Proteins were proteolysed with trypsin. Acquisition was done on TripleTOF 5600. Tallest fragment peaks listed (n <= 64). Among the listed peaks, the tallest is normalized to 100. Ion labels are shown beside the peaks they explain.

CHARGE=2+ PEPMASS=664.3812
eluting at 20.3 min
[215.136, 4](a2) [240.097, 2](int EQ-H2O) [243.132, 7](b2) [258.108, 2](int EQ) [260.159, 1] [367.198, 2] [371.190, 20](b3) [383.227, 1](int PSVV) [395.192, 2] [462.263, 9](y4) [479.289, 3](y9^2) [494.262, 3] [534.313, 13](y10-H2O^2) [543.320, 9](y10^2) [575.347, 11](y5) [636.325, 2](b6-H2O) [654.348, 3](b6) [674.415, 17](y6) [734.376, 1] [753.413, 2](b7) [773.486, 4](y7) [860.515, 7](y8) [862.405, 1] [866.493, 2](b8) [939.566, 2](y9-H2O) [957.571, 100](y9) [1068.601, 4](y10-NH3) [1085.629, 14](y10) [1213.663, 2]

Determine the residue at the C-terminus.
Residue: arginine (R).

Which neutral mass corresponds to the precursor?
The m/z less the proton mass (1.00728), all multiplied by 2, is 1326.748 Da.

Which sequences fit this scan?
LEQPSVVISLSR [0.99]

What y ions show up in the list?
y4, y5, y6, y7, y8, y9 and y10.

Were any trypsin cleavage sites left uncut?
There are none.

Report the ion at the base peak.
The ion y9 gives the peak at m/z 957.571; it corresponds to the last 9 residues (PSVVISLSR), charge 1+.